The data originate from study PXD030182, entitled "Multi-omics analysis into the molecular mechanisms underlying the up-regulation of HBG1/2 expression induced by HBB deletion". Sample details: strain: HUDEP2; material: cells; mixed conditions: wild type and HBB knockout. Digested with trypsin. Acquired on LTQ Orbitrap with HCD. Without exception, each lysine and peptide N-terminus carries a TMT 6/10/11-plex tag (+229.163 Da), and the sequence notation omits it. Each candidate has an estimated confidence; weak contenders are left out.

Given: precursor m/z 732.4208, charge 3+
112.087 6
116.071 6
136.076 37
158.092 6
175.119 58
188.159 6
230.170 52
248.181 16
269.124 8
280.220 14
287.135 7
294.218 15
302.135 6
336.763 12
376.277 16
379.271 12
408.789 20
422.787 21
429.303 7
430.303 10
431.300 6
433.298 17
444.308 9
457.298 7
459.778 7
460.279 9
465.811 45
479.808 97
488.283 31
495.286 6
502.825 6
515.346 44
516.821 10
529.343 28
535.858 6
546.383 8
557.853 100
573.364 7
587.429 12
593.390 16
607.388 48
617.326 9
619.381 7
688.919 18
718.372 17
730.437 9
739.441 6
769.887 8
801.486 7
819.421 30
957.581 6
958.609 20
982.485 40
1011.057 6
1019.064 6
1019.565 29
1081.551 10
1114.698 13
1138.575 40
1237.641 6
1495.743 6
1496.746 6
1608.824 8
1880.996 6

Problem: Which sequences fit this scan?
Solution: KLGSNVGVYTTEALER
Confidence in the match: very high, 99%

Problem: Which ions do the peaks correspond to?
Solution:
immonium R-NH3: 112.087
immonium Y: 136.076
y1-NH3: 158.092
y1: 175.119
cleaved tag: 230.170
y2-NH3: 287.135
b1 2+: 294.218
internal-TEA: 302.135
b3 2+: 379.271
b4 2+: 422.787
b5 2+: 479.808
y4: 488.283
b6 2+: 529.343
b7 2+: 557.853
b1: 587.429
b8 2+: 607.388
y5: 617.326
b9 2+: 688.919
y6: 718.372
b10-H2O 2+: 730.437
b10 2+: 739.441
y7: 819.421
b5: 958.609
y8: 982.485
y9: 1081.551
b7: 1114.698
y10: 1138.575
y11: 1237.641
y14: 1495.743
y14 M+1: 1496.746
y15: 1608.824

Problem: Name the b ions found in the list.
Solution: b1, b3, b4, b5, b6, b7, b8, b9 and b10.

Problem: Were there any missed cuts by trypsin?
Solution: Count: 1. Location: after K1.